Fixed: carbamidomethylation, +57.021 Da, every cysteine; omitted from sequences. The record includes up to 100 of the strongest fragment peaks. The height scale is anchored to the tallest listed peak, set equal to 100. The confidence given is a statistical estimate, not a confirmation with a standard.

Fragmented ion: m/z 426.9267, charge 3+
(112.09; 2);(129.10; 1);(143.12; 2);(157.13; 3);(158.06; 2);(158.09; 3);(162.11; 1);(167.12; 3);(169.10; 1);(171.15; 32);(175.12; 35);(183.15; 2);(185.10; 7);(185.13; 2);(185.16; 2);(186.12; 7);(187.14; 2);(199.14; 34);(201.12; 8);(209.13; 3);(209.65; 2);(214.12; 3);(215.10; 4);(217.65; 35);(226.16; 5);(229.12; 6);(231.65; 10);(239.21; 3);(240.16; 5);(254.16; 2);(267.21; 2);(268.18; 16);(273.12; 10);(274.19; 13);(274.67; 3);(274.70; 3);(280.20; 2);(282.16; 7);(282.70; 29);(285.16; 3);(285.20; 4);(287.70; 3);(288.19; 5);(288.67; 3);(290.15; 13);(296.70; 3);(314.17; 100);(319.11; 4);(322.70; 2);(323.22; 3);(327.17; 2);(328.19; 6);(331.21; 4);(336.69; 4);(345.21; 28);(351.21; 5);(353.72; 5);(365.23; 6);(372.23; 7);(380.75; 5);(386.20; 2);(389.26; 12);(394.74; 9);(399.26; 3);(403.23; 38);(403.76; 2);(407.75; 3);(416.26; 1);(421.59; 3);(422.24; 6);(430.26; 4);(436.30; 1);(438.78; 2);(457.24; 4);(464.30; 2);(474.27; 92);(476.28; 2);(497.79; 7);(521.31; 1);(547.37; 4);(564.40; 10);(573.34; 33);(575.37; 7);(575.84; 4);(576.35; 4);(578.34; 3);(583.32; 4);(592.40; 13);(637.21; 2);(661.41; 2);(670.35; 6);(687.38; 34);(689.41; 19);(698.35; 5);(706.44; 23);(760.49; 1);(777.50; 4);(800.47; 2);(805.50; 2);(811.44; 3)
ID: KRPPINVAIDR (confident, 99%)
PTMs: none; Formula: C56H99N19O15; Calculated mass: 1277.7568 Da; Intensity explained: 56%; Source protein: Ribonuclease P protein subunit p30 (RPP30, P78346)
Matched peaks: 112.09 [imm(R-NH3)], 157.13 [int. AI-CO], 158.09 [y_1-NH3], 175.12 [y_1], 185.13 [int. AI], 186.12 [int. NV-CO], 201.12 [int. ID-CO], 214.12 [int. NV], 229.12 [int. ID], 231.65 [b_4-NH3++], 240.16 [b_4++], 254.16 [int. RP], 268.18 [b_2-NH3], 273.12 [y_2-NH3], 285.16 [int. NVA], 285.20 [b_2], 287.70 [b_5-H2O++], 288.19 [b_5-NH3++], 290.15 [y_2], 296.70 [b_5++], 345.21 [b_6-NH3++], 351.21 [int. RPP], 353.72 [b_6++], 365.23 [b_3-NH3], 386.20 [y_3-NH3], 394.74 [b_7-NH3++], 403.23 [y_3], 422.24 [int. PPIN], 430.26 [b_8-NH3++], 438.78 [b_8++], 457.24 [y_4-NH3], 464.30 [int. RPPI], 474.27 [y_4], 497.79 [y_9++], 521.31 [int. PPINV], 564.40 [a_5], 573.34 [y_5], 575.37 [b_5-NH3], 575.84 [y_10++], 592.40 [b_5], 670.35 [y_6-NH3], 687.38 [y_6], 689.41 [b_6-NH3], 706.44 [b_6], 800.47 [y_7], 805.50 [b_7]

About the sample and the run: The analysed material came from Homo sapiens. Precursor fragmentation: HCD.